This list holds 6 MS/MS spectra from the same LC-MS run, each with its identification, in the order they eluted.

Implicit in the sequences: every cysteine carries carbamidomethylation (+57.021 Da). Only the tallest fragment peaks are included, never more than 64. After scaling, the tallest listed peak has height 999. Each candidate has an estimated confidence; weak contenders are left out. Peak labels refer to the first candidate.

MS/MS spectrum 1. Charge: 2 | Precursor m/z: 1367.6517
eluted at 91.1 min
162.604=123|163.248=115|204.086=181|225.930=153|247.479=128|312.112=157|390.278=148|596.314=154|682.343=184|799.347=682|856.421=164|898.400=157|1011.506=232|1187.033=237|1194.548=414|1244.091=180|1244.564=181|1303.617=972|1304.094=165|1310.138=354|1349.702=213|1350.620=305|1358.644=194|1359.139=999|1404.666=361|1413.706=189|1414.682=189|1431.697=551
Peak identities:
y6: 682.34
y11: 1303.62
y12 +T: 1404.67
y23++: 1310.14
b7: 799.35
b8 +V: 898.40
b9 +L: 1011.51
b13: 1431.70
b21++: 1194.55
b22++ +V: 1244.09
b13-H2O: 1413.71
b13-NH3: 1414.68
p-H2O++: 1358.64
p-NH3++: 1359.14
Leading candidate: DRHFAGDVLGYVTPWNSHGYDVTK, 90%
Calculated mass: 2733.2936 Da | Mass error: -1.7 ppm | Bond coverage: 9 of 23 | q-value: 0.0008

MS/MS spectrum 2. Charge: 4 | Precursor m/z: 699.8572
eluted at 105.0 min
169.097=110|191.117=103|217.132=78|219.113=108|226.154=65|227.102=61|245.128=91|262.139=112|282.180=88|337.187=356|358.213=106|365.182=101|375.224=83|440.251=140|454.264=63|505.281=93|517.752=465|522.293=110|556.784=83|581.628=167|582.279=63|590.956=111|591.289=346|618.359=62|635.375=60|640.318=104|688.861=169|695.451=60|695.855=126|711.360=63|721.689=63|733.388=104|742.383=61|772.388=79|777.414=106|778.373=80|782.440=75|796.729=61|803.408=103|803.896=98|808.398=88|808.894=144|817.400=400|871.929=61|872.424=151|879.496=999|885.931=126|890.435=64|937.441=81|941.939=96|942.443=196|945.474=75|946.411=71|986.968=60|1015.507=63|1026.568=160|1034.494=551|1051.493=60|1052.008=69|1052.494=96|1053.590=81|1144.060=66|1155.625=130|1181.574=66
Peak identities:
y2 +DK: 262.14
y3 +L: 375.22
y4 +F: 522.29
y5 +L: 635.38
y6 +F: 782.44
y7 +P: 879.50
y7++: 440.25
y8 +F: 1026.57
y13++: 803.90
y14++ +H: 872.42
y17++ +GTA: 986.97
y18++ +E: 1051.49
b2 +KP: 226.15
b7: 695.45
b11: 1053.59
b14++ +HGE: 688.86
b16++ +PC: 817.40
b17++ +H: 885.93
b17+++: 590.96
b16-H2O++: 808.40
b16-NH3++: 808.89
internal-PA: 169.10
internal-FP-CO: 217.13
internal-EP: 227.10
internal-FP: 245.13
internal-PAL: 282.18
internal-PFL: 358.21
internal-PALTA: 454.26
internal-FPFL: 505.28
internal-PFLFLD: 733.39
Leading candidate: KPALTAIEGTAHGEPCHFPFLFLDK, 99%
Calculated mass: 2795.4105 Da | Mass error: -3.9 ppm | Bond coverage: 14 of 24 | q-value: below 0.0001

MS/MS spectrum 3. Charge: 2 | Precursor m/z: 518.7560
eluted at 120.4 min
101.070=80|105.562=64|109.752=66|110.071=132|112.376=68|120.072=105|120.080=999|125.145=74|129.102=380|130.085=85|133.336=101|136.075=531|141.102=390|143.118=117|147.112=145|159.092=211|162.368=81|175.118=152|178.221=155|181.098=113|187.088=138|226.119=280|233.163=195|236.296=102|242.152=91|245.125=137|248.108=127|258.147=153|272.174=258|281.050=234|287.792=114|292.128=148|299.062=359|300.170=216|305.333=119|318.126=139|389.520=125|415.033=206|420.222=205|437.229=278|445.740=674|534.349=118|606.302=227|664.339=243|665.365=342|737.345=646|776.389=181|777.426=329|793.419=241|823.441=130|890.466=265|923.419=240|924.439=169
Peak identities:
y1 +K: 147.11
y3 +SW: 420.22
y4 +W: 606.30
y5 +M: 737.35
y6 +W: 923.42
b2 +LW: 300.17
y1-H2O: 129.10
y1-NH3: 130.09
a2: 272.17
imm. W: 159.09
Leading candidate: LWMWSWK, 98%
Calculated mass: 1035.5000 Da | Mass error: -2.5 ppm | Bond coverage: 5 of 6 | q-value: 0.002

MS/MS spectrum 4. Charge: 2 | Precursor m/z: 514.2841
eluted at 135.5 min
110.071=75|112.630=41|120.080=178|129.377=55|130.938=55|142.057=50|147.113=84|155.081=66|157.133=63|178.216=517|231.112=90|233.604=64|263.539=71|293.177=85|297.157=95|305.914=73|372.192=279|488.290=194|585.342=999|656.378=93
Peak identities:
y1 +K: 147.11
y4 +PML: 488.29
y5 +P: 585.34
y5++: 293.18
y6 +A: 656.38
b3 +[-17.0265]-QFL: 372.19
a2: 231.11
imm. F: 120.08
Leading candidate: [-17.0265]-QFLAPPMLK, 99%
Calculated mass: 1026.5572 Da | Mass error: -3.5 ppm | Bond coverage: 4 of 8 | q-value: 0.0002

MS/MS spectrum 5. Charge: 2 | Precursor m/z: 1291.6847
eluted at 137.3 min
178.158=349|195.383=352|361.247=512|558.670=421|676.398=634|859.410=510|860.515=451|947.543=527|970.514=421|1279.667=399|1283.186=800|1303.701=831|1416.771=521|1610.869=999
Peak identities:
y3 +TLK: 361.25
y6 +TVD: 676.40
y8 +AL: 860.52
y9 +S: 947.54
y12 +QDL: 1303.70
y13 +L: 1416.77
y15 +GH: 1610.87
b8: 859.41
b12: 1279.67
p-NH3++: 1283.19
Leading candidate: SLQSLDSQIGHLQDLSALTVDTLK, 90%
Calculated mass: 2581.3599 Da | Mass error: -2.0 ppm | Bond coverage: 8 of 23 | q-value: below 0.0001

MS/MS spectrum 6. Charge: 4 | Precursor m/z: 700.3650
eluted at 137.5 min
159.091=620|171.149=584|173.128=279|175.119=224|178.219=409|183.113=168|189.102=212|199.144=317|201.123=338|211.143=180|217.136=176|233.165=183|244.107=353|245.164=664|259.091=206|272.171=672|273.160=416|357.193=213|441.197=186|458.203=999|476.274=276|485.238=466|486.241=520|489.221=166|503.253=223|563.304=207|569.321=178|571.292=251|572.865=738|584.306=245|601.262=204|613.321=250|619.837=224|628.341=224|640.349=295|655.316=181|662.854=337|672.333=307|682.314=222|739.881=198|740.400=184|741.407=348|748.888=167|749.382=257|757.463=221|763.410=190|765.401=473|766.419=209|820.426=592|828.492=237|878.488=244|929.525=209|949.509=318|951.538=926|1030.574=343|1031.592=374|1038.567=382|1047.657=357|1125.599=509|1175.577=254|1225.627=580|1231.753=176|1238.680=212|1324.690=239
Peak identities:
y1 +R: 175.12
y2 +P: 272.17
y5 +NLE: 628.34
y6 +H: 765.40
y7 +L: 878.49
y8 +A: 949.51
y10 +FE: 1225.63
y10++: 613.32
y11 +V: 1324.69
y11++: 662.85
b2 +VV: 199.14
b8: 820.43
b11 +PEE: 1175.58
a2: 171.15
Leading candidate: VVEIAHGNPEEVTVVFEALHNLEPR, 90%
Calculated mass: 2797.4399 Da | Mass error: -3.2 ppm | Bond coverage: 11 of 24 | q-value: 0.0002

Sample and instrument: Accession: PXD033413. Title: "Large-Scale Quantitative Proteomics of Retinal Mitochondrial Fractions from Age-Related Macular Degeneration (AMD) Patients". Source organism: Homo sapiens. Recorded for this sample: material: retinal pigment epithelium, organelle-enriched fraction; clinical group: early AMD (Minnesota Grading System stage 2). Protease: trypsin. Mass spectrometer: Orbitrap Fusion Lumos.